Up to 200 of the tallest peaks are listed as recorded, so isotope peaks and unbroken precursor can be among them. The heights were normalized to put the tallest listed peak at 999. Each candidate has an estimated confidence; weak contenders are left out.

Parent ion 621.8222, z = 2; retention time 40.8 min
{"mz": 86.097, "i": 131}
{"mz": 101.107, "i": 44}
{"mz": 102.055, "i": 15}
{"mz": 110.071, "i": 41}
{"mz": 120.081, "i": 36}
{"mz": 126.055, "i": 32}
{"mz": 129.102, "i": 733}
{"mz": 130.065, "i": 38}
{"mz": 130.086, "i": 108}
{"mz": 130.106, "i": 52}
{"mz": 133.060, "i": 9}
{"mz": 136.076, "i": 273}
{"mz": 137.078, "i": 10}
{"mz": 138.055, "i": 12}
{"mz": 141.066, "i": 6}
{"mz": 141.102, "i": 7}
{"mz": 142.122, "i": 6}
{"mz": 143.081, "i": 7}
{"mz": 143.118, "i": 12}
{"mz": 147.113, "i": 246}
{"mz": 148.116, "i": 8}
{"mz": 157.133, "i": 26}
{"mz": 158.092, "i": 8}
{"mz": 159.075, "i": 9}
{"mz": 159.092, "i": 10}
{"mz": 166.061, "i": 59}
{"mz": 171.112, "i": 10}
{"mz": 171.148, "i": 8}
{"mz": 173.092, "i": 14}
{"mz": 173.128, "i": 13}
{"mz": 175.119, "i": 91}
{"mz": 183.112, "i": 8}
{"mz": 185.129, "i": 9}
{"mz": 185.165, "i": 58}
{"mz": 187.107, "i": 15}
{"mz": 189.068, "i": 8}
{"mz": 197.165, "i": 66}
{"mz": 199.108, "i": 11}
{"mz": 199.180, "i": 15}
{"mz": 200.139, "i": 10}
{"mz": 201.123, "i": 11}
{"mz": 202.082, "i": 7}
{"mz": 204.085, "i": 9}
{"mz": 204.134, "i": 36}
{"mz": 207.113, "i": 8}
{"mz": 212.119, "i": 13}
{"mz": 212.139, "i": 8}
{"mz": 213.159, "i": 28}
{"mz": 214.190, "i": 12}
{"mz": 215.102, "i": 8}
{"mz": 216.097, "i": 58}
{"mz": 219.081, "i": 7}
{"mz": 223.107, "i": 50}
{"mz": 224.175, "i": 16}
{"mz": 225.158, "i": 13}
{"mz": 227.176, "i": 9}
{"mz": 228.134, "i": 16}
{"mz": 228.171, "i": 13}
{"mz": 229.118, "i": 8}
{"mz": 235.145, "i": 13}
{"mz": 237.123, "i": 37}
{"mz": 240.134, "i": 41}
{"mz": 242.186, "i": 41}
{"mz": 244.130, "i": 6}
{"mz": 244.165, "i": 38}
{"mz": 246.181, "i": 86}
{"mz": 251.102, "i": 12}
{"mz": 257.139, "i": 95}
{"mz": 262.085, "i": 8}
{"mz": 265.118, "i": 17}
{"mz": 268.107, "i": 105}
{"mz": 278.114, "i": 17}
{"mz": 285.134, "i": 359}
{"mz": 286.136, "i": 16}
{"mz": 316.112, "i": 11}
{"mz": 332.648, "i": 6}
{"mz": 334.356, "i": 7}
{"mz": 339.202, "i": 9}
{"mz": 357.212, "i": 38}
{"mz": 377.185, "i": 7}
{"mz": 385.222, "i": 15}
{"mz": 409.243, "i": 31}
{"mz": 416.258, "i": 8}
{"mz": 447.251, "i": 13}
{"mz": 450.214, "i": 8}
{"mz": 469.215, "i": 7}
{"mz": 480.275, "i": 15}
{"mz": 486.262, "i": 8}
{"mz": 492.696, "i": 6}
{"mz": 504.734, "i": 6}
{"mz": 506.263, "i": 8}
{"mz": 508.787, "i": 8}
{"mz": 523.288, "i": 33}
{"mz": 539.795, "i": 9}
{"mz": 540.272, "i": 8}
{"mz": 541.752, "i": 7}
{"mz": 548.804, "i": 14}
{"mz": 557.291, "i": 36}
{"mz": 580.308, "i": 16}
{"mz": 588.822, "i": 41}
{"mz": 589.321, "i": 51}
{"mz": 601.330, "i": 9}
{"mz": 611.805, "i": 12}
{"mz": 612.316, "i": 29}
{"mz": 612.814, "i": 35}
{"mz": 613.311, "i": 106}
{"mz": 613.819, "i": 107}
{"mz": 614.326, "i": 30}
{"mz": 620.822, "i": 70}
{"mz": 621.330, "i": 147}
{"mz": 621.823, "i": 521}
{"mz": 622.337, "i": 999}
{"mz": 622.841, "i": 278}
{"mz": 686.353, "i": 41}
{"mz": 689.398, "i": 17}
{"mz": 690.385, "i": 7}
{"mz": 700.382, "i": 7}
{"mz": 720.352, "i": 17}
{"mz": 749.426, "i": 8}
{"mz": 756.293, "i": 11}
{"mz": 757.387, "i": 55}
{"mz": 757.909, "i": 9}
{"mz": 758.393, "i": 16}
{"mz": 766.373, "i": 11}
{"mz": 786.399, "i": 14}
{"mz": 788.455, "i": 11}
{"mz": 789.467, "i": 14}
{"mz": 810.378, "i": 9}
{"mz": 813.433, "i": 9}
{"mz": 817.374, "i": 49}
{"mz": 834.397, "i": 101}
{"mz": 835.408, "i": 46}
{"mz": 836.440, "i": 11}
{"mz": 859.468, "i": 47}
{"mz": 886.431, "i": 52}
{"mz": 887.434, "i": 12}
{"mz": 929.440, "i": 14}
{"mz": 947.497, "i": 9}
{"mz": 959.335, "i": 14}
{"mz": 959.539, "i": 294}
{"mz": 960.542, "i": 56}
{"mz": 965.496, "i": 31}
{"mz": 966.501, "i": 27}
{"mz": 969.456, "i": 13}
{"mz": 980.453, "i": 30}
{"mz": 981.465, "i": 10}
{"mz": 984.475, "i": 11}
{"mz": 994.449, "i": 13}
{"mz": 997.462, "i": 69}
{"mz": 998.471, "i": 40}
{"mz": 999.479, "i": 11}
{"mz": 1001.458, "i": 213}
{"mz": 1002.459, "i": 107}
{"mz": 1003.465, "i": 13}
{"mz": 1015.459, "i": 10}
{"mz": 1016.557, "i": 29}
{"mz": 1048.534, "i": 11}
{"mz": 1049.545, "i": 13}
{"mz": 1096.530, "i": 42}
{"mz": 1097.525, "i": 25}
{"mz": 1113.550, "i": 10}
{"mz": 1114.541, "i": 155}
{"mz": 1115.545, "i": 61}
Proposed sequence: KIADENYYVK (80%); else KIDAENYYVK (15%)
Peak identities (first sequence): y1+ 147.113, y2+ 246.181, y3+ 409.243, y5+ 686.353, y8+ 1001.458, y9+ 1114.541, b2+ 242.186, b5+ 557.291, b7+ 834.397, b8+ 997.462, b9+ 1096.530, y1-H2O+ 129.102, y1-NH3+ 130.086, y2-H2O+ 228.171, b2-H2O+ 224.175, b2-NH3+ 225.158, b7-NH3+ 817.374, a1+ 101.107, a2+ 214.190, parent-H2O++ 612.814, parent-NH3++ 613.311, parent++ 621.823, int(ADE) 316.112, imm. L/I 86.097, imm. E 102.055, imm. Y 136.076, y1-H2O+ M+1 130.106, imm. Y M+1 137.078, y1+ M+1 148.116, parent-NH3++ M+1 613.819, b8+ M+1 998.471, b8+ M+2 999.479, y8+ M+1 1002.459, y8+ M+2 1003.465, b9+ M+1 1097.525, y9+ M+1 1115.545

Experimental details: Protease: trypsin.